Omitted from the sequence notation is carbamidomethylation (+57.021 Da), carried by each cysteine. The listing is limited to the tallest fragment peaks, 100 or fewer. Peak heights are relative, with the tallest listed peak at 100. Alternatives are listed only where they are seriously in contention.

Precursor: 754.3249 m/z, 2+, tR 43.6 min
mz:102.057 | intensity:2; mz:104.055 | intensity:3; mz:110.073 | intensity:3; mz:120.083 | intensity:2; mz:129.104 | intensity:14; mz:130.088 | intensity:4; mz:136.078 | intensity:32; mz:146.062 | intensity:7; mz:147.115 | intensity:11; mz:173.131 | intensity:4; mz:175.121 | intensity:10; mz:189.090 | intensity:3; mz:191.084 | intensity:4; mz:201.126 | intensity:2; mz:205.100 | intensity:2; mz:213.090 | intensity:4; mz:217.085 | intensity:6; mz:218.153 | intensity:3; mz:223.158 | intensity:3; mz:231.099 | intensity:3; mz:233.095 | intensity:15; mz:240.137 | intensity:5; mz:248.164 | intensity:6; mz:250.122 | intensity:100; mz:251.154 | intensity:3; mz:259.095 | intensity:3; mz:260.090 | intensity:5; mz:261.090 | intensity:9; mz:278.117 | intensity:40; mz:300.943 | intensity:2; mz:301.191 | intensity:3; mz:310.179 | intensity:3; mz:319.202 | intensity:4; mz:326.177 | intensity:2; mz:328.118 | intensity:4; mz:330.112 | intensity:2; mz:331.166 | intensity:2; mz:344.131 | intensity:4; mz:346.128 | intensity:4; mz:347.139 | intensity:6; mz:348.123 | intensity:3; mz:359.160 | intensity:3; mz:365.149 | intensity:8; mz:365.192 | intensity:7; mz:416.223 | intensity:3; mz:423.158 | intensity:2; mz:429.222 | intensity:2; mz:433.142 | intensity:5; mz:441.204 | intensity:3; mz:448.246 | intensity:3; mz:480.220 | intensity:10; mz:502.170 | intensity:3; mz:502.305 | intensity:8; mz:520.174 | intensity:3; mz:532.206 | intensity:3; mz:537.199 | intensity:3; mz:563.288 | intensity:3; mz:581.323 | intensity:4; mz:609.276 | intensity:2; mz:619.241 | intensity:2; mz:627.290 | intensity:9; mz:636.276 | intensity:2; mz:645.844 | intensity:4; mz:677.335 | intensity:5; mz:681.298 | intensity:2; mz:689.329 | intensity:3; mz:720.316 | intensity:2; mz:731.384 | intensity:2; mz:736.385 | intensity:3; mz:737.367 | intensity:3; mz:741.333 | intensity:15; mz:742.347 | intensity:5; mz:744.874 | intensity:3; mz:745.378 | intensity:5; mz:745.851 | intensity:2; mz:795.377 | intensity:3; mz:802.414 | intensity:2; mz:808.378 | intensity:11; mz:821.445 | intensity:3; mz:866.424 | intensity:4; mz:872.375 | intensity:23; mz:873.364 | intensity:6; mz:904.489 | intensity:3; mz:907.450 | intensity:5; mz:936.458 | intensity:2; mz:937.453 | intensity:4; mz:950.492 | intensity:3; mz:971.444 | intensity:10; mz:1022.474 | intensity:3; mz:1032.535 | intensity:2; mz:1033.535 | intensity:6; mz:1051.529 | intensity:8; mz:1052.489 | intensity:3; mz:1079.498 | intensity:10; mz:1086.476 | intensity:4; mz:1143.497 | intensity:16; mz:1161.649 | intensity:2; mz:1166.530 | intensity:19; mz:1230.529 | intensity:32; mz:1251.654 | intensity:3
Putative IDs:
#1 NYSGDVMNFDM(ox)AK (99%)
Calculated monoisotopic mass: 1506.6119 Da; Error: +15.5 ppm; Explained intensity: 66%; Bonds covered: 11 of 12; Residues whose order the peaks leave open: N1-Y2
Explained peaks: y1 = 147.115; y2 = 218.153; y3 = 365.192; y4 = 480.220; y5 = 627.290; y6 = 741.333; y7 = 872.375; y8 = 971.444; y9 = 1086.476; y10 = 1143.497; y11 = 1230.529; b2 = 278.117; b3 = 365.149; b5 = 537.199; b6 = 636.276; y1-H2O = 129.104; y1-NH3 = 130.088; y2-NH3 = 201.126; y3-CH4SO = 301.191; y5-CH4SO = 563.288; y5-H2O = 609.276; y6-CH4SO = 677.335; y7-CH4SO = 808.378; y8-CH4SO = 907.450; y9-CH4SO = 1022.474; y10-CH4SO = 1079.498; y11-CH4SO = 1166.530; b2-NH3 = 261.090; b3-H2O = 347.139; b3-NH3 = 348.123; b5-NH3 = 520.174; b6-NH3 = 619.241; a2 = 250.122; internal-SGD = 260.090; internal-SGDV = 359.160; internal-YSGD = 423.158; immonium M = 104.055; immonium F = 120.083; immonium Y = 136.078

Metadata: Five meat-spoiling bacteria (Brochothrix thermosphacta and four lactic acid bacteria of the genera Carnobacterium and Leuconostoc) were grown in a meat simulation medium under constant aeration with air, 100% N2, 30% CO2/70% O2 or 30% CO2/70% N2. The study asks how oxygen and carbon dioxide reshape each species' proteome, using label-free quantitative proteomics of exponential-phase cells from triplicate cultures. Sample details: material: bacterial cells; medium: meat simulation medium; time: exponential growth phase. The enzyme used for digestion was trypsin. The instrument in this experiment was Q Exactive HF-X; ions were fragmented by HCD.